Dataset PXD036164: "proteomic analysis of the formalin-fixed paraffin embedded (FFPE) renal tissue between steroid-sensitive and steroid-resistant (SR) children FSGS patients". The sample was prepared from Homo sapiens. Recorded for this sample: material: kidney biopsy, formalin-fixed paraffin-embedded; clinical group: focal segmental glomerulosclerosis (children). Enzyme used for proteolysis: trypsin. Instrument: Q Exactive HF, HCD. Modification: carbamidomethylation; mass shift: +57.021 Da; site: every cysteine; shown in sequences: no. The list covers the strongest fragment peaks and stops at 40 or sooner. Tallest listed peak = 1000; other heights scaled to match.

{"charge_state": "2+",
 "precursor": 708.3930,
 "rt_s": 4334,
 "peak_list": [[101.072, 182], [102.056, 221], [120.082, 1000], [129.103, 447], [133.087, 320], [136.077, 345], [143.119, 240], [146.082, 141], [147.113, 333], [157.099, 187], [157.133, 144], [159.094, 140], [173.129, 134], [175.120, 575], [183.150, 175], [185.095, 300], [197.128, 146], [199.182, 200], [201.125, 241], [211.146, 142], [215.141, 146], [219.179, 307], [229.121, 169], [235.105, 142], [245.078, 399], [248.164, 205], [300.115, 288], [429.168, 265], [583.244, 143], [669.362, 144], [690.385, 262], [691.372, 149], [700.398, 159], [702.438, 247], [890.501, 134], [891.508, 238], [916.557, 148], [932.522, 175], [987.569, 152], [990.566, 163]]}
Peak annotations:
  129.103 y1-H2O+
  147.113 y1+
  185.095 b2+
  300.115 b3+
  429.168 b4+
  702.438 y6+
  102.056 E immonium
  248.164 y2+
  157.099 a2+
  916.557 y8+
  583.244 b6-H2O+
Interpretation: (fo)-GVDEATIIDILTK - 85%
Bond coverage: 7 of 12 | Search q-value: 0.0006 | From protein: Annexin A1 (ANXA1, P04083) | Location: 59-71 | Taxon: Homo sapiens | Measured neutral mass: 1414.771 Da | Residues the ladder does not order: G1-V2, T6-I7, I8-L11